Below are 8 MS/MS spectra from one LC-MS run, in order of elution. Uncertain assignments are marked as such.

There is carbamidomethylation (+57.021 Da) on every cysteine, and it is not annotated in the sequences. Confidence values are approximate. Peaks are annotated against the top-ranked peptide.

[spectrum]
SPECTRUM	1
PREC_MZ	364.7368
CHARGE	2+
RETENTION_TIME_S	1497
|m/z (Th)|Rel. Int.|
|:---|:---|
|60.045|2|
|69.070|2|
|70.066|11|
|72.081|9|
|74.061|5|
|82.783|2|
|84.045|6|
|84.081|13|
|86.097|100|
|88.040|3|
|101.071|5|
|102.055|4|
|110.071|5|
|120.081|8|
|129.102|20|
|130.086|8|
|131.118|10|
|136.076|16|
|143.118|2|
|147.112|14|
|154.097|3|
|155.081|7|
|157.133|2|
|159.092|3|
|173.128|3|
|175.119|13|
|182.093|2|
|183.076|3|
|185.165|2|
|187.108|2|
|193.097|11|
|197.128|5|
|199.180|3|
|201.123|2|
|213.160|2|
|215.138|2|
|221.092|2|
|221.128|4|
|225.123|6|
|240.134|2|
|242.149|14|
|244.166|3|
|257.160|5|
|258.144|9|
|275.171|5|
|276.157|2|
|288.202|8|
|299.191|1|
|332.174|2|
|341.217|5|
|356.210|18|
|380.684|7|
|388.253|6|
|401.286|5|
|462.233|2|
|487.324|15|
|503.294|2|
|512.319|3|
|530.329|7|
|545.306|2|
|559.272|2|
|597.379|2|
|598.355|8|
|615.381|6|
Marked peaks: none made
Suggested sequence: unassigned

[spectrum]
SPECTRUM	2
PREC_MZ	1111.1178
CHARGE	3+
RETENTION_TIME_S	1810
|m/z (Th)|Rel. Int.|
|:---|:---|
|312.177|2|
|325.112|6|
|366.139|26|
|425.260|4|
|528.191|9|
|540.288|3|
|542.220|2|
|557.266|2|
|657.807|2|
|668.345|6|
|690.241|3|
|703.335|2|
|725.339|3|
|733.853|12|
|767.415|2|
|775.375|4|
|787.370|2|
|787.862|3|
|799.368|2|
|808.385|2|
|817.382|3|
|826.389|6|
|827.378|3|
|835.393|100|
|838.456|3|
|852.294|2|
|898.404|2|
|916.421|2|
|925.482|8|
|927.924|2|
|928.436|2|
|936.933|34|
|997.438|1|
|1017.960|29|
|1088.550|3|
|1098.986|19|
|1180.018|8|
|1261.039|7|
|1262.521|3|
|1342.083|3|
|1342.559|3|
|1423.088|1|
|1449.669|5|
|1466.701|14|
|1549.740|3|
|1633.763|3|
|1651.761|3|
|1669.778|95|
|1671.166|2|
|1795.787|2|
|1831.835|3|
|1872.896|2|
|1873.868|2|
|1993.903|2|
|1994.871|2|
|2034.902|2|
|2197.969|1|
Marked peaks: none made
Suggested sequence: no peptide assigned

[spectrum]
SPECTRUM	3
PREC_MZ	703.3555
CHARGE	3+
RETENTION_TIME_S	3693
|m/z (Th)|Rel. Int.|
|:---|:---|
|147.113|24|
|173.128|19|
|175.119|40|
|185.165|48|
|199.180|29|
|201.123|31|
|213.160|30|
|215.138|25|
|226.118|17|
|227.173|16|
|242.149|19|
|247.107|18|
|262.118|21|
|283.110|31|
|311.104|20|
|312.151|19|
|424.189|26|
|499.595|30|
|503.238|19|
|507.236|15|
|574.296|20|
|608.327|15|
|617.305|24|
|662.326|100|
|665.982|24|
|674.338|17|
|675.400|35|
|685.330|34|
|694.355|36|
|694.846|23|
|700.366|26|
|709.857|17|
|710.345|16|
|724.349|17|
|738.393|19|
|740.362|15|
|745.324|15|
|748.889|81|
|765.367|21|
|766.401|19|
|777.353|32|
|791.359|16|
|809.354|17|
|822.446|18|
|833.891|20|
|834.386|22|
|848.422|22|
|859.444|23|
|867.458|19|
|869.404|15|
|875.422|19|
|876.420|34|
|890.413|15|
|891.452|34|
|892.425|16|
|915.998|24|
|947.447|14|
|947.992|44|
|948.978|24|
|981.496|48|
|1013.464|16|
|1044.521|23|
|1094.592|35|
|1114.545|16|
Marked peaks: none made
Suggested sequence: unknown

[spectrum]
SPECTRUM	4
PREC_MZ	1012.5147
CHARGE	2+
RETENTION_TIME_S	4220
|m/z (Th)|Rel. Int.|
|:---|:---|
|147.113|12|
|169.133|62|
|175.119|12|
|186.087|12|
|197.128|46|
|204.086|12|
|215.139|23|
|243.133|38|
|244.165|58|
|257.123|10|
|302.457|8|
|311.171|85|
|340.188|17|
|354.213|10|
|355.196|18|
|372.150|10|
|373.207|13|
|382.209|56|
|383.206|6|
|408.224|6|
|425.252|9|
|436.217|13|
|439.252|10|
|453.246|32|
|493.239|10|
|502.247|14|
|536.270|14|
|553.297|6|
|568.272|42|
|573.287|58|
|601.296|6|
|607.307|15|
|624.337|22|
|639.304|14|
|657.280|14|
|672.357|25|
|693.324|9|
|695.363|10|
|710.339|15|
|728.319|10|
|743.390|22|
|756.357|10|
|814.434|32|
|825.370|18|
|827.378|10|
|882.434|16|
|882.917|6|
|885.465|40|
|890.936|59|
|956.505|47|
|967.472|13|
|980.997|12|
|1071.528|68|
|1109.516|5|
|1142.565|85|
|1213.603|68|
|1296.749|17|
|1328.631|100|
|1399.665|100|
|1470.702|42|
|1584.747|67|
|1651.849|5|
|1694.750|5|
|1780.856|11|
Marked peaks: none made
Suggested sequence: no confident match

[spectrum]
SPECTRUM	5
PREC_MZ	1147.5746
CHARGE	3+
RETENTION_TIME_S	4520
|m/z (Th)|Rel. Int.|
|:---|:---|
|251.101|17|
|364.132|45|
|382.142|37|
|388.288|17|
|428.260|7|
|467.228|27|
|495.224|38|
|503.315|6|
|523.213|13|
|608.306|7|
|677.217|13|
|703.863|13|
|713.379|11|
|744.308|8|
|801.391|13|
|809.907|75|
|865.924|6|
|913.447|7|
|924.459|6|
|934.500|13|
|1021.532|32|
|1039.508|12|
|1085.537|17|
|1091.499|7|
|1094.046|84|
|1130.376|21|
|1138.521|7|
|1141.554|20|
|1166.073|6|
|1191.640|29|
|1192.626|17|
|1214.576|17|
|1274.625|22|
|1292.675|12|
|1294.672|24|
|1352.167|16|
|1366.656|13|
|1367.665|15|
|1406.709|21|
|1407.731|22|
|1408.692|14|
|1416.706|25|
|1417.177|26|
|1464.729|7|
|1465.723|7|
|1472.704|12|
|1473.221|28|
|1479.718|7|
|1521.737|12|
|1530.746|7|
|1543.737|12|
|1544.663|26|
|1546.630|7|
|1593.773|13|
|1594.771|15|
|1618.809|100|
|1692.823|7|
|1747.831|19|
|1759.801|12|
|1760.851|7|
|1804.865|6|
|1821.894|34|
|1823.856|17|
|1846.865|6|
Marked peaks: none made
Suggested sequence: no peptide assigned

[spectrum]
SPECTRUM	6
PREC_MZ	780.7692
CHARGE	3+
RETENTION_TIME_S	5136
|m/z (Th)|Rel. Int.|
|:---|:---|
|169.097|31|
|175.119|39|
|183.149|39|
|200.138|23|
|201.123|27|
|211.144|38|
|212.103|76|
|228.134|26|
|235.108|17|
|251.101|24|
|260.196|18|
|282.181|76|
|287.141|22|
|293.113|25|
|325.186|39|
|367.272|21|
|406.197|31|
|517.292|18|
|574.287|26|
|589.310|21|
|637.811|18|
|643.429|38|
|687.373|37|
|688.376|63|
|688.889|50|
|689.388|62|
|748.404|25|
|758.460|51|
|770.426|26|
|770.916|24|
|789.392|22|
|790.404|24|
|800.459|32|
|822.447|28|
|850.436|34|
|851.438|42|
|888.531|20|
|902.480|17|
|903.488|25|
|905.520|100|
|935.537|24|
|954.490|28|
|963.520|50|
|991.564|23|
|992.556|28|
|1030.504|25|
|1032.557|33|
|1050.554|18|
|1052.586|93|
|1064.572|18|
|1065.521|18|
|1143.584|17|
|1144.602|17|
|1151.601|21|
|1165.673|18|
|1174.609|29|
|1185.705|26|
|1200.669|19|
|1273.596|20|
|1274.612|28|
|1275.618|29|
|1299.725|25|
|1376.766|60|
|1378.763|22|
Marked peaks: 689.39 (b13(2+)); 963.52 (b9); 175.12 (y1); 1151.60 (b11); 1064.57 (b10)
Suggested sequence: LAYTRSVATTSIIGYILGLGDR
Probability: 60%

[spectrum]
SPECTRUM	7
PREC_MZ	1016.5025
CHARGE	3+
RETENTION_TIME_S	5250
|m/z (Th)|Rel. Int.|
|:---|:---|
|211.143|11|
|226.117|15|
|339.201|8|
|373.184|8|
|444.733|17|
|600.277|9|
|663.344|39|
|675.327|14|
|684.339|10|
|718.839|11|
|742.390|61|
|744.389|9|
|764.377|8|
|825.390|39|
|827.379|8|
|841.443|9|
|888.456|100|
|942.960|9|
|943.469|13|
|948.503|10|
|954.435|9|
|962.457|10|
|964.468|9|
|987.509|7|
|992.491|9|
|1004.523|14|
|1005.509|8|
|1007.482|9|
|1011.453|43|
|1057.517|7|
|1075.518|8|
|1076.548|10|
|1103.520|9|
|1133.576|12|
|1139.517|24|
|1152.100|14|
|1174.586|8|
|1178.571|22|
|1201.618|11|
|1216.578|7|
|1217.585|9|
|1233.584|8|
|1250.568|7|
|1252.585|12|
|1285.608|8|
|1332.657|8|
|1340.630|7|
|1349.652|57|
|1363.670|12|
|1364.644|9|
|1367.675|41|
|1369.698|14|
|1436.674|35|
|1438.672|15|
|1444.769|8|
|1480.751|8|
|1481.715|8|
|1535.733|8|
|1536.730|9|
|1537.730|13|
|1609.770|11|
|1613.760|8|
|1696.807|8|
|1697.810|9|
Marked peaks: none made
Suggested sequence: not identified

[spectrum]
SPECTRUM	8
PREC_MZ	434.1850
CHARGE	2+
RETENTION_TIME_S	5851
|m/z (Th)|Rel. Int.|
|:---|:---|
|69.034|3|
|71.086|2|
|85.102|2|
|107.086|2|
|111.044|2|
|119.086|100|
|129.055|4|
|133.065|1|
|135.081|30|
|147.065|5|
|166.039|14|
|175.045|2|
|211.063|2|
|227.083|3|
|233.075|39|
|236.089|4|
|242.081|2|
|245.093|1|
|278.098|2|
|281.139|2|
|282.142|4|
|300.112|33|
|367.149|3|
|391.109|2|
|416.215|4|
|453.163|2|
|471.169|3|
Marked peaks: none made
Suggested sequence: none found

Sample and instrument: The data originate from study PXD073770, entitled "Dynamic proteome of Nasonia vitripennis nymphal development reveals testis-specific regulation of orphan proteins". Derived from Nasonia vitripennis. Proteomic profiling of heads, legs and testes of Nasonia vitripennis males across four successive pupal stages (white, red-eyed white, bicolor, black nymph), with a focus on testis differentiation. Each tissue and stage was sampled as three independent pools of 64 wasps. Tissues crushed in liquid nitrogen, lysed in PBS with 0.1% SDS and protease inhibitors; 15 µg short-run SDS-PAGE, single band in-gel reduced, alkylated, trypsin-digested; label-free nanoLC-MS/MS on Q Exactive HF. Enzyme used for proteolysis: trypsin. Instrument = Q Exactive HF.